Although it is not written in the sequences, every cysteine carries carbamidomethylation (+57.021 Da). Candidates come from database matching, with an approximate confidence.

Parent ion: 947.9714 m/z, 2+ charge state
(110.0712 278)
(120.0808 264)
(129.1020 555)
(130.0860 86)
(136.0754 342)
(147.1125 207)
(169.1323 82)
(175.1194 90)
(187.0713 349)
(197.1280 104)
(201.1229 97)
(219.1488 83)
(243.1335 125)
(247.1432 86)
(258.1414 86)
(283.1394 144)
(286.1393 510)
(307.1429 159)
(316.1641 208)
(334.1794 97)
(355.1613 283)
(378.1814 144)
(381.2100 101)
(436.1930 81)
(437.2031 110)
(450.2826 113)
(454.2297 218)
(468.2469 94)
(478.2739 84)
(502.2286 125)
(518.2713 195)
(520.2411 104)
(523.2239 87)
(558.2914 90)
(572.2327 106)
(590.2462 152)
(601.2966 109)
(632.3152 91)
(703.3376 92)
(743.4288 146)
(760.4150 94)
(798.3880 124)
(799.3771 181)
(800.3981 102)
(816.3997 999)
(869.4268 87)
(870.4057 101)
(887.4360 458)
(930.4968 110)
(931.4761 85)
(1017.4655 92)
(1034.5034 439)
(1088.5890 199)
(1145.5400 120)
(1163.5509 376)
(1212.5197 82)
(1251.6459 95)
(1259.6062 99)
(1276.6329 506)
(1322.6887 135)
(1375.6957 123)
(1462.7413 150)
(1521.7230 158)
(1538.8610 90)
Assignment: GEVFSVLEFAPSNHSFK (99%)
Mass error: +1.1 ppm
Explained intensity: 65%
Cleavages seen: 13 of 16
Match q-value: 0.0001
Source protein: (E3-independent) E2 ubiquitin-conjugating enzyme UBE2O (Ube2o, Q6ZPJ3)
Neutral mass: 1893.928 Da
Matched peaks: {"110.0712": "immonium H", "120.0808": "immonium F", "129.1020": "y1-H2O", "130.0860": "y1-NH3", "147.1125": "y1", "187.0713": "b2", "219.1488": "int(VF-CO)", "243.1335": "int(LE)", "247.1432": "int(VF)", "258.1414": "a3", "286.1393": "b3", "316.1641": "int(FAP)", "381.2100": "y3", "436.1930": "int(PSNH)", "502.2286": "b5-H2O", "518.2713": "y4", "520.2411": "b5", "523.2239": "int(PSNHS)", "601.2966": "b6-H2O", "632.3152": "y5", "798.3880": "y7-H2O", "799.3771": "y7-NH3", "816.3997": "y7", "869.4268": "y8-H2O", "870.4057": "y8-NH3", "887.4360": "y8", "1034.5034": "y9", "1145.5400": "y10-H2O", "1163.5509": "y10", "1259.6062": "y11-NH3", "1276.6329": "y11", "1375.6957": "y12", "1462.7413": "y13"}

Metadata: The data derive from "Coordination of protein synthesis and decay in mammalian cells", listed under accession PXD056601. The biological source of the sample is Mus musculus. For digestion, trypsin was used. Recorded with HCD fragmentation (instrument: Orbitrap Exploris 480).